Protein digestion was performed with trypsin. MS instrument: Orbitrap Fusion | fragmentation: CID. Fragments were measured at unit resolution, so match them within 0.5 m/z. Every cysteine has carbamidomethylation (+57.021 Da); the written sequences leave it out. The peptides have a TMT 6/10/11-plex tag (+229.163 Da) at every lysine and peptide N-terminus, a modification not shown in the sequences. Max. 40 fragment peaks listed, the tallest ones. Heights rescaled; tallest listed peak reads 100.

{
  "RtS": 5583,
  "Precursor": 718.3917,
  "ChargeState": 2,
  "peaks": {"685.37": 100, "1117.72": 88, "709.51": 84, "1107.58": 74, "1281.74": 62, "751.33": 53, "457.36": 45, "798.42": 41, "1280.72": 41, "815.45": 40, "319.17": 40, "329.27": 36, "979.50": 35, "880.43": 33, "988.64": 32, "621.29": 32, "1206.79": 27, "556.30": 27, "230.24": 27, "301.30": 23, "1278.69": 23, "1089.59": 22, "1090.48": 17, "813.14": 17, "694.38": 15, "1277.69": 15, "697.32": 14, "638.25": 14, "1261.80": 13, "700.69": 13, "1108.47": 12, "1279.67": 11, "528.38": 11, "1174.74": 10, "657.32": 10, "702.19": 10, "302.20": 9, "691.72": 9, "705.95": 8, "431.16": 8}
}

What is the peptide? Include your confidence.
  VQVELW[Trp->Kynurenin]EGSR (90%)

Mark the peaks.
mz,ion
319.17,y3
638.25,y5
751.33,y6
880.43,y7
979.50,y8
1107.58,y9
329.27,b1
457.36,b2
556.30,b3
685.37,b4
798.42,b5
988.64,b6
1117.72,b7
1174.74,b8
1261.80,b9
431.16,y4-NH3
621.29,y5-NH3
301.30,a1
528.38,a3
1089.59,y9-H2O or a7
709.51,precursor-H2O^2+
1108.47,y9 13C

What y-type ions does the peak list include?
y3, y5, y6, y7, y8 and y9.

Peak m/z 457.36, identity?
You are looking at b2 at m/z 457.36, which corresponds to the first 2 residues (VQ), charge 1+.